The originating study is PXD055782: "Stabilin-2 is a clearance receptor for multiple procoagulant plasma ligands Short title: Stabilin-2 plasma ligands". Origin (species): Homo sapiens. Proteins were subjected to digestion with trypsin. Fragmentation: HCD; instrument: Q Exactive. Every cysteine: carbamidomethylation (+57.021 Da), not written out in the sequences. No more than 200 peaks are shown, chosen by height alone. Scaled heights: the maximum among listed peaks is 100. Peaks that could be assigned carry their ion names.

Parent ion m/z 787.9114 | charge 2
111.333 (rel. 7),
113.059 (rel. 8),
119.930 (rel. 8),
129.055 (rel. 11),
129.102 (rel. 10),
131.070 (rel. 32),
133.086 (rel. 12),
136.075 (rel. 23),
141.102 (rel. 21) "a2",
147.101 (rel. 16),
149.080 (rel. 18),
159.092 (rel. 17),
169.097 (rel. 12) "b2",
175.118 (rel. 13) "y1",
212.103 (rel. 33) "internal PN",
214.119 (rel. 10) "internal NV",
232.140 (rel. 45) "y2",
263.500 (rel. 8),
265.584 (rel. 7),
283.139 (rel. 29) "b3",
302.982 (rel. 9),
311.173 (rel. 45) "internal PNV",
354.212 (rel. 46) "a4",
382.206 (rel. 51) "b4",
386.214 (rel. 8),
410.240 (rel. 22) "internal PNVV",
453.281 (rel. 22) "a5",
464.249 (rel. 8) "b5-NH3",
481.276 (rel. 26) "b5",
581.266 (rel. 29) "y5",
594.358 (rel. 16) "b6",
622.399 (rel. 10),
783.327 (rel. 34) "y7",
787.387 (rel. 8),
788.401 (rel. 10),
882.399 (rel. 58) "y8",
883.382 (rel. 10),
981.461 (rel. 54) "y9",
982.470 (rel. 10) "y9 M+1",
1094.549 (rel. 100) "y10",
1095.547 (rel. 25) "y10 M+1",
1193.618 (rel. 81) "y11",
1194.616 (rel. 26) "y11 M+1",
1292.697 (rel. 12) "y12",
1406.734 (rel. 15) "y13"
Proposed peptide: APNVVLVVSDSFDGR [high]
Calculated mass: 1573.8100 Da | Explained intensity: 78% | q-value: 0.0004 | Protein match: Arylsulfatase K (ARSK, Q6UWY0) | Residues: 31-45 | Neutral mass: 1573.808 Da